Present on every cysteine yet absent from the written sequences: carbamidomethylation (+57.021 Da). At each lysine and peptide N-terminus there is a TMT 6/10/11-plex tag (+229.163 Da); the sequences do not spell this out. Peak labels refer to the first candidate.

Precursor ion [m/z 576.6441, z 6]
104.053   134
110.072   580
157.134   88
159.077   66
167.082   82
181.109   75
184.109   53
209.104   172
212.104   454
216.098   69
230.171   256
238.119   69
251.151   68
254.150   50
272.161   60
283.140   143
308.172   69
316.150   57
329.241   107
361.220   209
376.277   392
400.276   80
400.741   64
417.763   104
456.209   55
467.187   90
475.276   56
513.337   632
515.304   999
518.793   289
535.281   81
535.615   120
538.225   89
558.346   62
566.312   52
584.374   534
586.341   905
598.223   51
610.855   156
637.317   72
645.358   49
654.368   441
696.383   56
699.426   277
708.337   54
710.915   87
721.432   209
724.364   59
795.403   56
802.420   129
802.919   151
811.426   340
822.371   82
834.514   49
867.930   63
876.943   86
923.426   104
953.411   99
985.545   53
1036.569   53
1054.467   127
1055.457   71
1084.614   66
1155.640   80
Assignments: y1 376.277 | y2 513.337 | y3 584.374 | y4 721.432 | y4++ 361.220 | y5 834.514 | y5++ 417.763 | y6++ 475.276 | y7 1036.569 | y7++ 518.793 | y9++ 610.855 | y10++ 654.368 | y11++ 710.915 | b1 329.241 | b2 400.276 | b3 515.304 | b4 586.341 | b5 699.426 | b8 985.545 | b9 1084.614 | b14++ 811.426 | b15++ 876.943 | y10-H2O++ 645.358 | b14-H2O++ 802.420 | b14-NH3++ 802.919 | b15-H2O++ 867.930 | a4 558.346 | int. SA 159.077 | int. AH-CO 181.109 | int. PN-CO 184.109 | int. AH 209.104 | int. PN 212.104 | int. TN 216.098 | int. LH 251.151 | int. ALS-H2O 254.150 | int. ALS 272.161 | int. PNA 283.140 | int. VAH 308.172 | int. LSD 316.150 | int. HVDD 467.187 | Imm-M 104.053 | Imm-H 110.072 | whole tag 230.171
Assignment: VADALTNAVAHVDDMPNALSALSDLHAHK
Est. probability: 0.99
PTMs: only the fixed ones
Calculated mass: 3453.8080 Da
Share of listed intensity explained: 85%
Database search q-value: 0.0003
Neutral mass: 3453.821 Da
Order not shown by the fragments: T6-A8, A10-D14, P16-A18, A21-L22

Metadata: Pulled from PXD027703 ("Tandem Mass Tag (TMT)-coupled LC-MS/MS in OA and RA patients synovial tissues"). The analysed material came from Homo sapiens. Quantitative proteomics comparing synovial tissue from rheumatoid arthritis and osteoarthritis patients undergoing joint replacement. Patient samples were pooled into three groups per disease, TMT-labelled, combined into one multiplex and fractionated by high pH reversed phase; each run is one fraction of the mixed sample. Recorded for this sample: run type: fraction series; material: synovial tissue; mixed groups: rheumatoid arthritis pools and osteoarthritis pools; extract: high pH reversed-phase peptide fraction. The proteins were cleaved with trypsin. The spectra come from Q Exactive, and fragmentation was by HCD.